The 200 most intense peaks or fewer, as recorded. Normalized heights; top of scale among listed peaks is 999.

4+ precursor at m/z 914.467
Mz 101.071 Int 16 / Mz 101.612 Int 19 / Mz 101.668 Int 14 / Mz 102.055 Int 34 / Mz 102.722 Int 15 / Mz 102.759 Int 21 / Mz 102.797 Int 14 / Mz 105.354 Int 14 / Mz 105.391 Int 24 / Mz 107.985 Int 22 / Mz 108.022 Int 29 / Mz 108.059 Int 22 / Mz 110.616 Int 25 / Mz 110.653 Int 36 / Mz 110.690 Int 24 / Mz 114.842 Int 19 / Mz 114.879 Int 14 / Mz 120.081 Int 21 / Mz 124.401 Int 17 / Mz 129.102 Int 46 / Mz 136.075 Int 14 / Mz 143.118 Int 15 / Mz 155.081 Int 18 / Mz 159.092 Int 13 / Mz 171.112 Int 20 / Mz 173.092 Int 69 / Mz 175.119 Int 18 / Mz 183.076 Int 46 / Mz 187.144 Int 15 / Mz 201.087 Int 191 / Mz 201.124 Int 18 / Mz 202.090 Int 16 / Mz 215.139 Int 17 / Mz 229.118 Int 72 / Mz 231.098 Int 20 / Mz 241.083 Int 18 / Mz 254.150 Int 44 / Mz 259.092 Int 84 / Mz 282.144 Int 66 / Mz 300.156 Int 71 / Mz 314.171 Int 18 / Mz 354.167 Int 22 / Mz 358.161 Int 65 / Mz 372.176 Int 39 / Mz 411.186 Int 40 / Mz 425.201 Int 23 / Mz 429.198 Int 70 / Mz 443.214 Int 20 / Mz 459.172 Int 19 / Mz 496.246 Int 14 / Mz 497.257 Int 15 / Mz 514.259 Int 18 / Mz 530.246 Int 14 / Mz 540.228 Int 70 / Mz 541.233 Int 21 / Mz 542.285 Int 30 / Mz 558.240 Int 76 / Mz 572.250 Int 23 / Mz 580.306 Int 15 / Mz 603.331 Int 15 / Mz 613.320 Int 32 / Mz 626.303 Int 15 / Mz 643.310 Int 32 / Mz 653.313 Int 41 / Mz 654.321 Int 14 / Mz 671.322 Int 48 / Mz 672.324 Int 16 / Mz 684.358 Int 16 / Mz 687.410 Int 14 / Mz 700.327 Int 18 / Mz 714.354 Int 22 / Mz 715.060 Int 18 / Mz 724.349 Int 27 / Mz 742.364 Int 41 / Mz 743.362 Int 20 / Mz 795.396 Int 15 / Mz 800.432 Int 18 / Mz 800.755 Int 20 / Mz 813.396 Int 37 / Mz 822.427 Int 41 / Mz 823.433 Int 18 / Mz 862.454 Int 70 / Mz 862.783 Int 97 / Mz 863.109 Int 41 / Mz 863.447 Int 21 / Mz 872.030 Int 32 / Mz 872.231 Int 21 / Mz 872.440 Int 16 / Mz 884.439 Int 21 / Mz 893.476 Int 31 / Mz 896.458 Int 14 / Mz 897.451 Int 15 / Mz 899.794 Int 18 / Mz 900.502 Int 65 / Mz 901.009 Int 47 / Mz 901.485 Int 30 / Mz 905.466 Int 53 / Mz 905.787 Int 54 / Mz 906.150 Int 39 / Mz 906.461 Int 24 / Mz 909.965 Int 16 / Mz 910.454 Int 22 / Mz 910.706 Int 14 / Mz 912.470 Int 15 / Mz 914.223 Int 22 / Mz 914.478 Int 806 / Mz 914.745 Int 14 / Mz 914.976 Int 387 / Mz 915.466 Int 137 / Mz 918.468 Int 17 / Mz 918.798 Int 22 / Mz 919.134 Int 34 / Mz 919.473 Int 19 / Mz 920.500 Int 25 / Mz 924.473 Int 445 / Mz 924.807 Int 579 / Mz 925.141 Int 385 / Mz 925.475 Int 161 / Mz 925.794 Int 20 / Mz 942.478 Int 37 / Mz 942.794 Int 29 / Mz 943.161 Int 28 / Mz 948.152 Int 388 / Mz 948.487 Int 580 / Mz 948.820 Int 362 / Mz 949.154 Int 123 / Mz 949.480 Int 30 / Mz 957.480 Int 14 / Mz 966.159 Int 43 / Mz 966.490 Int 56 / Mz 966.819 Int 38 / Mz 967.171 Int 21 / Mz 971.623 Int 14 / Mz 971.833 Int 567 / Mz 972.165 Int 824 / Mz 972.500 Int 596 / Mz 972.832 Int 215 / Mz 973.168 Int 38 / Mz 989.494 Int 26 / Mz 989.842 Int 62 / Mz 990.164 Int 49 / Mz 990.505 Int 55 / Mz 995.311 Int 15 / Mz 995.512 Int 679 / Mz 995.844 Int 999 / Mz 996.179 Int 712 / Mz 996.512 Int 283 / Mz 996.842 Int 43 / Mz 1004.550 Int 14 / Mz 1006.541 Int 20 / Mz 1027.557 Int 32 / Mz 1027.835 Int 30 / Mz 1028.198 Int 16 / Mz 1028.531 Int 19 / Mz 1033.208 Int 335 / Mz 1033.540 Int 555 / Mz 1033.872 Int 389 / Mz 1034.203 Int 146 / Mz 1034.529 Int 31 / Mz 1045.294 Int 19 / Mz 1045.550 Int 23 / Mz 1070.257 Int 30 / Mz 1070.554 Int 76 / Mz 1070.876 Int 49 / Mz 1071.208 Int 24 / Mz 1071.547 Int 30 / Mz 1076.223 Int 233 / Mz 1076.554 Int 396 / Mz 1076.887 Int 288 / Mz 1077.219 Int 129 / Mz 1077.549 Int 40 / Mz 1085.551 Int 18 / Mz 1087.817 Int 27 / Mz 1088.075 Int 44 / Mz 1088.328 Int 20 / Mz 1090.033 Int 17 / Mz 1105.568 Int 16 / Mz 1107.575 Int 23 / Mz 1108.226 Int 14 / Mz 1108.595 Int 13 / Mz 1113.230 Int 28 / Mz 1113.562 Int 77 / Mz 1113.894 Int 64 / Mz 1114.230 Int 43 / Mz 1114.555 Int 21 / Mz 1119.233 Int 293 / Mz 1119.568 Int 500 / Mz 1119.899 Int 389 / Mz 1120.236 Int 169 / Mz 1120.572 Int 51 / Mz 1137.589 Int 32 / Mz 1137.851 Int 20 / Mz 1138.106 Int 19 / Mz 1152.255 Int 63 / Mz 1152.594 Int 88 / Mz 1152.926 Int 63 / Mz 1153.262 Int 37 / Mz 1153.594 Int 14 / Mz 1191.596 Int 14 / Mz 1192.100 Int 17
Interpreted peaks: 175.119 [y(1) +R], 920.500 [y(9)], 900.502 [y(16)^2], 800.432 [y(21)^3], 862.454 [y(22)^3 +W], 905.466 [y(23)^3 +E], 924.473 [y(24)^3 +G], 948.152 [y(25)^3 +A], 971.833 [y(26)^3 +A], 995.512 [y(27)^3 +A], 1033.208 [y(28)^3 +L], 1076.223 [y(29)^3 +E], 1119.233 [y(30)^3 +E], 1152.255 [y(31)^3 +V], 201.087 [b(2) +EA], 300.156 [b(3) +V], 429.198 [b(4) +E], 558.240 [b(5) +E], 671.322 [b(6) +L], 742.364 [b(7) +A], 813.396 [b(8) +A], 884.439 [b(9) +A], 108.059 [y(2)-17^2], 183.076 [b(2)-18], 282.144 [b(3)-18], 411.186 [b(4)-18], 540.228 [b(5)-18], 653.313 [b(6)-18], 724.349 [b(7)-18], 795.396 [b(8)-18], 102.055 [a(1)], 173.092 [a(2)], 530.246 [a(5)], 909.965 [precursor-18^4], 143.118 [internal AV-28], 171.112 [internal AV], 187.144 [internal TL-28], 201.124 [internal VE-28], 215.139 [internal TL], 229.118 [internal VE], 231.098 [internal EE-28], 241.083 [internal EE-18], 259.092 [internal EE], 314.171 [internal ELA], 354.167 [internal EEL-18], 358.161 [internal VEE], 372.176 [internal EEL], 443.214 [internal EELA], 101.071 [imm Q], 120.081 [imm F], 136.075 [imm Y], 159.092 [imm W], 202.090 [b(2)+i], 541.233 [b(5)-18+i], 654.321 [b(6)-18+i], 672.324 [b(6)+i], 743.362 [b(7)+i], 862.783 [y(22)^3+i], 901.009 [y(16)^2+i], 924.807 [y(24)^3+i], 925.141 [y(24)^3+2i], 925.475 [y(24)^3+3i], 948.487 [y(25)^3+i], 948.820 [y(25)^3+2i], 949.154 [y(25)^3+3i], 972.165 [y(26)^3+i], 972.500 [y(26)^3+2i], 972.832 [y(26)^3+3i], 995.844 [y(27)^3+i], 996.179 [y(27)^3+2i], 996.512 [y(27)^3+3i], 1033.540 [y(28)^3+i], 1033.872 [y(28)^3+2i], 1034.203 [y(28)^3+3i], 1076.554 [y(29)^3+i], 1076.887 [y(29)^3+2i], 1077.219 [y(29)^3+3i], 1119.568 [y(30)^3+i], 1119.899 [y(30)^3+2i], 1120.236 [y(30)^3+3i], 1152.594 [y(31)^3+i], 1152.926 [y(31)^3+2i], 1153.262 [y(31)^3+3i]
Peptide call: EAVEELAAAGEWQELNDRFYKTLAFGTGGLRGR
Match confidence: 90%
Alternative assignments: n/a
Formula: C162H248N46O51; Calculated monoisotopic mass: 3653.8227 Da; Backbone bonds with an ion: 14 of 32; Protein match: Phosphoglucomutase/phosphomannomutase alpha/beta/alpha domain I (Amuc_0155, B2ULV5); Location: 46-78; Neutral mass: 3653.839 Da

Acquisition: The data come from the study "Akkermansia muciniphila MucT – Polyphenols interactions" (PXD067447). Biological source: Akkermansia muciniphila ATCC BAA-835. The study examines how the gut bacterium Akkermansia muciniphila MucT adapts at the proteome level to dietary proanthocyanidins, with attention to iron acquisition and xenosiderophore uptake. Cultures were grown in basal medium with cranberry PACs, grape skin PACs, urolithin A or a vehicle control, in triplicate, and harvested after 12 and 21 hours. The sample: strain: MucT (ATCC BAA-835); material: cells; medium: basal medium; treatment: vehicle control; time: 21 h. Digestion was done with trypsin. Instrument: Orbitrap Exploris 480, HCD.